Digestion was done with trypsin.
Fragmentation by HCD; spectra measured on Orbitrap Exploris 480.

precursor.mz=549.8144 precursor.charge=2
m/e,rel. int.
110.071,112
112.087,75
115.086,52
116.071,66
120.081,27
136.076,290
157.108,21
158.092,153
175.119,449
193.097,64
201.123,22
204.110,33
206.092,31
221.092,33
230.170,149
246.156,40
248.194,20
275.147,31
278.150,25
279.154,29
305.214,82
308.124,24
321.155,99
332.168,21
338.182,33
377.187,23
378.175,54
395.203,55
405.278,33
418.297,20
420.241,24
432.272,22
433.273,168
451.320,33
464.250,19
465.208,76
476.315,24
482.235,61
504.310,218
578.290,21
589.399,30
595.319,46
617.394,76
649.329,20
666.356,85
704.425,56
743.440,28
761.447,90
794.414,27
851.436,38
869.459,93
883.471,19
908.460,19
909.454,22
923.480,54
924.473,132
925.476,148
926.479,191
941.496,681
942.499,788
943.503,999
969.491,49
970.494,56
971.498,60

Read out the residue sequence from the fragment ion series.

For precursor m/z 549.8144 and charge 2+: neutral mass 1097.614 Da.

y series, read from the C-terminus, starting from water plus a proton (19.018):
y1 175.119: +156.101 = R
y2 338.182: +163.063 = Y
y3 395.203: +57.021 = G
y4 482.235: +87.032 = S
y5 595.319: +113.084 = L/I
y6 666.356: +71.037 = A
The last y ion falls 432.27 short of MH+, which corresponds to Q with the terminal +304.21

The b series is read from the N-terminus and starts from a proton (1.007):
b1 433.273: +432.266 = Q with the terminal +304.21
b2 504.310: +71.037 = A
b3 617.394: +113.084 = L/I
b4 704.425: +87.031 = S
b5 761.447: +57.022 = G
MH+ minus water minus the last b ion: 319.16 = a gap that may be R + Y (this step gives no order)

The spectrum matches [+304.2071]-QALSGYR, whose calculated mass is 1097.615 Da. The masses do not tell L from I, so that choice is not read from the ladders.

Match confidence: very high, 99%
Ions assigned:
mz,ion
112.087,R-NH3 immonium
136.076,Y immonium
157.108,y1-H2O
158.092,y1-NH3
175.119,y1
305.214,intact tag
308.124,internal SGY
321.155,y2-NH3
338.182,y2
378.175,y3-NH3
395.203,y3
405.278,a1
433.273,b1
465.208,y4-NH3
476.315,a2
482.235,y4
504.310,b2
578.290,y5-NH3
589.399,a3
595.319,y5
617.394,b3
649.329,y6-NH3
666.356,y6
704.425,b4
743.440,b5-H2O
761.447,b5